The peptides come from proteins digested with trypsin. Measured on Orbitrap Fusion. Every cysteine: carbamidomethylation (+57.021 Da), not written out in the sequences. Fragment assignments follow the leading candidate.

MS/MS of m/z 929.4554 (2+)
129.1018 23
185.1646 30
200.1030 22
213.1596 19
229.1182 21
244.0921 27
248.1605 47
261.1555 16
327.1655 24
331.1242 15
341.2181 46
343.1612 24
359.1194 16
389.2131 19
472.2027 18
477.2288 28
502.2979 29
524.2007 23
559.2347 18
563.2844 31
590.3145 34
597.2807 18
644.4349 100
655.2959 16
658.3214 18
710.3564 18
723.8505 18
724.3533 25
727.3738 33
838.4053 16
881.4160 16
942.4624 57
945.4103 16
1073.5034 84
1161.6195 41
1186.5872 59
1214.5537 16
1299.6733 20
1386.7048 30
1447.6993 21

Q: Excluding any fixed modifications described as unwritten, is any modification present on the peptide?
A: Negative.

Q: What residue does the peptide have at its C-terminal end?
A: K (lysine).

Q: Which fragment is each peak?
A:
- 248.16: y2+ +TK
- 477.23: y4+ +ND
- 590.31: y5+ +L
- 727.37: y6+ +H
- 942.46: y8+ +SQ
- 1073.50: y9+ +M
- 1186.59: y10+ +I
- 1299.67: y11+ +L
- 1386.70: y12+ +S
- 229.12: b2+ +LD
- 343.16: b3+ +N
- 472.20: b4+ +E
- 559.23: b5+ +S
- 129.10: y1-H2O+
- 838.41: y7-NH3+
- 655.30: b6-NH3+
- 244.09: internal-NE
- 331.12: internal-NES
- 359.12: internal-DNE

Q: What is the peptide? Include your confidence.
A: LDNESLIMSQHLNDTK
Confidence in the match: confident, 99%